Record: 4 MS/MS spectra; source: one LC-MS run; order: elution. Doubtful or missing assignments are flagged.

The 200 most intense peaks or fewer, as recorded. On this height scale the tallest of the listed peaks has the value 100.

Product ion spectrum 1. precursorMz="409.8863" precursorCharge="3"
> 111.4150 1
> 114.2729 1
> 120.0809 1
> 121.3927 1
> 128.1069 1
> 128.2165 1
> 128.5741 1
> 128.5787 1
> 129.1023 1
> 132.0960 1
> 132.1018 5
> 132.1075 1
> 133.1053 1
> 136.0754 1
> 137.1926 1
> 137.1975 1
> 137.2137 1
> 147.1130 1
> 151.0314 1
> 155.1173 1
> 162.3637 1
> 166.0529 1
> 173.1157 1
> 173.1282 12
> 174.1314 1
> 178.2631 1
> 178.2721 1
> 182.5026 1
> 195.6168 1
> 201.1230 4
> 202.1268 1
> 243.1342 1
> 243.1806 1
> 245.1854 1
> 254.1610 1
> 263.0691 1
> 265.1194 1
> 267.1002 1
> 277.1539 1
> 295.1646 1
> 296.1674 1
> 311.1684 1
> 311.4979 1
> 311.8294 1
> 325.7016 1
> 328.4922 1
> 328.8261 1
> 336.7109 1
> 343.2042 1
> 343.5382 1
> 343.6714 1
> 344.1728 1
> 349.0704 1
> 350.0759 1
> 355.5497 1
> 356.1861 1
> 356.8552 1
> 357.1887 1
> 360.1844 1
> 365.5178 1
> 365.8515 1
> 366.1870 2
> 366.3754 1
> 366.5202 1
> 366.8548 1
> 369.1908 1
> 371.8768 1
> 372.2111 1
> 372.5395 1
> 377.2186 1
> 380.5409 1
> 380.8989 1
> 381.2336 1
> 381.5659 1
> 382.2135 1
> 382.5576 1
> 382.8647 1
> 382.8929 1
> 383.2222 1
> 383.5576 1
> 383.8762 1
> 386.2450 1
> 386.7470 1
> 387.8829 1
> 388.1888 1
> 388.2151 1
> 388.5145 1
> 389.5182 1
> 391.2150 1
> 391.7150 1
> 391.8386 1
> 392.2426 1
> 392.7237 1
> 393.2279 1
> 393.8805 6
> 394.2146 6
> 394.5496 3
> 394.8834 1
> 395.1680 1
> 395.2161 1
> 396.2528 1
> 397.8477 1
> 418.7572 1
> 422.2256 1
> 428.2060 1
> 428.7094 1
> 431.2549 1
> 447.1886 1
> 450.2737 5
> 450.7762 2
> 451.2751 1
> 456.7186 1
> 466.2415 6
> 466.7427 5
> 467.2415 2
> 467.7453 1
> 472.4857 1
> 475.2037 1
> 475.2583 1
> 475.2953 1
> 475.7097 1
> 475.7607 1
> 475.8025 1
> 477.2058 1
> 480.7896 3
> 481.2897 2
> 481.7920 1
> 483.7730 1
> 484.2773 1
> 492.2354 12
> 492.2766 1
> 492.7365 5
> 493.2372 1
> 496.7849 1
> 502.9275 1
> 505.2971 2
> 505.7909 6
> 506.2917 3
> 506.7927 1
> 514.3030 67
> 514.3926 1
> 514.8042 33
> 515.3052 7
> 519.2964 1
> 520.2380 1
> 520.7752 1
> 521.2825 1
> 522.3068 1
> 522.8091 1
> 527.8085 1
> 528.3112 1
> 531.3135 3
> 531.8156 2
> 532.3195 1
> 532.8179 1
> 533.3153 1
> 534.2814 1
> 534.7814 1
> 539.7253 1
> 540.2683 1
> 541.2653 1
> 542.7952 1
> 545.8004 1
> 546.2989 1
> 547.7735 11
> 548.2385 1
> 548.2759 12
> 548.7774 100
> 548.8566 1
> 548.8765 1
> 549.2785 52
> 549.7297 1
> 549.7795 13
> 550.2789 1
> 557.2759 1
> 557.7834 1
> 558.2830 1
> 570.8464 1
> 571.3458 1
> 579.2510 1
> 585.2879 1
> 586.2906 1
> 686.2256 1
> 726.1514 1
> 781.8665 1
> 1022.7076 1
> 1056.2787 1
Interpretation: RPDDRSQGAII
Confidence: 60%
Alternative assignments: nothing close
Fragment assignments: y1 at 132.1018, y2 at 245.1854, b2 at 254.1610, b3 at 369.1908, b7^2+ at 428.2060, b8^2+ at 456.7186, b9^2+ at 492.2354, b10^2+ at 548.7774, b10-NH3^2+ at 540.2683, y1 M+1 at 133.1053, b7^2+ M+1 at 428.7094, b9^2+ M+1 at 492.7365, b9^2+ M+2 at 493.2372, b10^2+ M+1 at 549.2785, b10^2+ M+2 at 549.7795, b10^2+ M+3 at 550.2789

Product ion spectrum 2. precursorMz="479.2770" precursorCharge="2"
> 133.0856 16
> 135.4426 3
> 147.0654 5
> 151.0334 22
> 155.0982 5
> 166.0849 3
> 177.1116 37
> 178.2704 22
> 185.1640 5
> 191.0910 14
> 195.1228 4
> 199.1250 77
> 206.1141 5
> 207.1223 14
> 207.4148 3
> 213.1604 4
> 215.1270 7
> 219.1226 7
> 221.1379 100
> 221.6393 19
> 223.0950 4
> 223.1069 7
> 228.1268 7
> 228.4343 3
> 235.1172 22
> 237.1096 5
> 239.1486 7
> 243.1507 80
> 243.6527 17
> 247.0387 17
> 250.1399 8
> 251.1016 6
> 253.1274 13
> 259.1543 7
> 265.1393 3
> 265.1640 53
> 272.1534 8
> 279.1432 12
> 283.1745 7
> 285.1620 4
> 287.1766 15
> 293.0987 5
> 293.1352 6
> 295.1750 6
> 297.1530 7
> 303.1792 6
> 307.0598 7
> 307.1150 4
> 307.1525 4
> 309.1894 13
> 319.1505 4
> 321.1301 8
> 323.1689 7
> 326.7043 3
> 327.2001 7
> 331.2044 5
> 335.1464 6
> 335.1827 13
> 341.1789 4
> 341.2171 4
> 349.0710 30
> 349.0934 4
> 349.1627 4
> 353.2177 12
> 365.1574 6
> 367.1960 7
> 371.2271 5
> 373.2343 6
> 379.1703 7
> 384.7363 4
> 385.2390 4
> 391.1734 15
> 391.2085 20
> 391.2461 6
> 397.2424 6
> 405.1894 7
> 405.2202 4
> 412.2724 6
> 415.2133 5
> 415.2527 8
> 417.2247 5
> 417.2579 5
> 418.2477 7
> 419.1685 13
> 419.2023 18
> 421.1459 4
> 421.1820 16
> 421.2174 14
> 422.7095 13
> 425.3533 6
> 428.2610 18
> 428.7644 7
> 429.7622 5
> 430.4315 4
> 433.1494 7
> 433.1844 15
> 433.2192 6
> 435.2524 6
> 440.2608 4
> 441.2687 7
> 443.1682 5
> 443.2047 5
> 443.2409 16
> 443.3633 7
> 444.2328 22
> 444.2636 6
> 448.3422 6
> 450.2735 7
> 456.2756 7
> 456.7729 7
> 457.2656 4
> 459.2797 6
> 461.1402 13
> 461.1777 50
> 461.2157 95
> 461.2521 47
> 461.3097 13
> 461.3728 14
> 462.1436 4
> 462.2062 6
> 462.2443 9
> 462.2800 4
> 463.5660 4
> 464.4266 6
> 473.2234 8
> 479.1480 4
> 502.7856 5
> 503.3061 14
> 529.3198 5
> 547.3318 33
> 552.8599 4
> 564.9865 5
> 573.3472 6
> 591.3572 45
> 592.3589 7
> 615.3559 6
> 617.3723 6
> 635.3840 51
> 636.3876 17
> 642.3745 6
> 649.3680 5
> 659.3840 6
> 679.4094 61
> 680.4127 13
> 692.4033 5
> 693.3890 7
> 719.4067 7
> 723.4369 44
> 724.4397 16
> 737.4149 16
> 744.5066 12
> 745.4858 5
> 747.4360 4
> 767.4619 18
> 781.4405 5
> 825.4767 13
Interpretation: no confident match

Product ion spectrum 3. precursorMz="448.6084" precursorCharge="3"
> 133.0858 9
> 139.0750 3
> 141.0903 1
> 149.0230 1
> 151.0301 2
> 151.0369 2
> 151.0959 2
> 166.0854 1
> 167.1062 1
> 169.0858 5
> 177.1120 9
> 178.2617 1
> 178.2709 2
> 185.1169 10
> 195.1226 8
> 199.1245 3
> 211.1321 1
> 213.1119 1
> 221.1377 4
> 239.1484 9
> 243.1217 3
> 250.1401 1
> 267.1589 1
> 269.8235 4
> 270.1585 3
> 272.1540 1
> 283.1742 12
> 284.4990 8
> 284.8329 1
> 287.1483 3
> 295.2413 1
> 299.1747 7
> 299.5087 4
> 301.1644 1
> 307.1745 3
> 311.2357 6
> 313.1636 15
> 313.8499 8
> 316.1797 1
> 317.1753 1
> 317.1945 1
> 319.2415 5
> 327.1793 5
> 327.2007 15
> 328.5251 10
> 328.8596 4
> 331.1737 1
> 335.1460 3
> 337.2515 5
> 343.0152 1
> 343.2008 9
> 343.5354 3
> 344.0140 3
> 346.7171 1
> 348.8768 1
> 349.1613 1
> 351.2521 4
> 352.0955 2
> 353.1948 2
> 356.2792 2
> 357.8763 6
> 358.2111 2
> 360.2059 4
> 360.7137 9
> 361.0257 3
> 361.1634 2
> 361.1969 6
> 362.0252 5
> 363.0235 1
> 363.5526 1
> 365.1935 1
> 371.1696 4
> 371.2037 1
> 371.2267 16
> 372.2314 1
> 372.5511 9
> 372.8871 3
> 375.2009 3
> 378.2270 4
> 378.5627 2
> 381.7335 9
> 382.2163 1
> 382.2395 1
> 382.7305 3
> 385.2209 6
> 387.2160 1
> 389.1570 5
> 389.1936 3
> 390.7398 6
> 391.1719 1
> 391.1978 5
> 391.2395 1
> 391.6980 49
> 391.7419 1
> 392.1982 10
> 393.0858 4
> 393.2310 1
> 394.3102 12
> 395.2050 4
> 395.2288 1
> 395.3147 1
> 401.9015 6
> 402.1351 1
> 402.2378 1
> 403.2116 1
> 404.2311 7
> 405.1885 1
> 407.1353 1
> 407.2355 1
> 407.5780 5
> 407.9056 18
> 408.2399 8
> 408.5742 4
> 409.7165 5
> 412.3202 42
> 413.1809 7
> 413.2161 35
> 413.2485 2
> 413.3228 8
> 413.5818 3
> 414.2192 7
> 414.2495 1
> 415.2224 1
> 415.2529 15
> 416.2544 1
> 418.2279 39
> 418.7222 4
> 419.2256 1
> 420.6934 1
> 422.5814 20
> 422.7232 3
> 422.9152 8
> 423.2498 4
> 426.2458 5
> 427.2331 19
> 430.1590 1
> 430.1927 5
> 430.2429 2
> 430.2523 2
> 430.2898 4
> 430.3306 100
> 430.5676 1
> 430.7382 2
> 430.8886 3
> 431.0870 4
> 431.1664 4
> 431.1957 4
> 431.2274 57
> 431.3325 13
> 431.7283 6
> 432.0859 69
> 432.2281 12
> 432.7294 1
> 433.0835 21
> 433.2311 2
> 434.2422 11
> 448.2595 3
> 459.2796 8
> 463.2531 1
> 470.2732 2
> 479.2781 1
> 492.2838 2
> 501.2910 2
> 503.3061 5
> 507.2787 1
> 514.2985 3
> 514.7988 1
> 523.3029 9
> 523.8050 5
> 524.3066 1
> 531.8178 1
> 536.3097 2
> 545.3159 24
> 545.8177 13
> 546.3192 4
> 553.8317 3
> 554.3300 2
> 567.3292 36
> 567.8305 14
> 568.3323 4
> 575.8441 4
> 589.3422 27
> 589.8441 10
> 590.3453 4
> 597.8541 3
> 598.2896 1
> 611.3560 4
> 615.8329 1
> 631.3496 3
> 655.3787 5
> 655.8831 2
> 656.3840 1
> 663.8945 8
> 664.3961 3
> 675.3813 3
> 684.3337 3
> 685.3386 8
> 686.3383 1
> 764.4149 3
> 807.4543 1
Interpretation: none found

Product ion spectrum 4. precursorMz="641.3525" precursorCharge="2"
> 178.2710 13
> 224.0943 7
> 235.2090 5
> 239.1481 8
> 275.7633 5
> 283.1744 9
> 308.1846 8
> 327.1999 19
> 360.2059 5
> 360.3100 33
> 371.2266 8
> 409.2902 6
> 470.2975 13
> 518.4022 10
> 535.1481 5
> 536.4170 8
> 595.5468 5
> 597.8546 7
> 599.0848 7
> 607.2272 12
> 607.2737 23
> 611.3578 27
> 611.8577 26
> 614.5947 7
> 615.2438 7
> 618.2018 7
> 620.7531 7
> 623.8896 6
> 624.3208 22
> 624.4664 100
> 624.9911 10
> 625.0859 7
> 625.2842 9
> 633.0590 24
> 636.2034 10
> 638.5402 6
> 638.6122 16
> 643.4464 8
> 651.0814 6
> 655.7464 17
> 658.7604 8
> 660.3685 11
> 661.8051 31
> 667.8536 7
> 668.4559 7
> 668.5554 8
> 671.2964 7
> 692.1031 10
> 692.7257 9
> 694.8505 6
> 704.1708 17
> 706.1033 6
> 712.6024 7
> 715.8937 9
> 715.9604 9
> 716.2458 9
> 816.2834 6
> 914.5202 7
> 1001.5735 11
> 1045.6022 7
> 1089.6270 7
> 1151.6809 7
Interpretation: no reliable match

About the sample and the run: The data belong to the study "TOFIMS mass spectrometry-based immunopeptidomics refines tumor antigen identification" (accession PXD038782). Material from Homo sapiens was analysed. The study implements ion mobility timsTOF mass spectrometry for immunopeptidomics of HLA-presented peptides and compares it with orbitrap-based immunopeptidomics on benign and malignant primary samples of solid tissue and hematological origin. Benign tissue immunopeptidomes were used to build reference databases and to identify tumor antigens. Sample conditions: extract: HLA ligand immunoaffinity purification; method: Orbitrap Fusion Lumos DDA. The experiment did not involve protease digestion of the sample. Fragmentation: CID.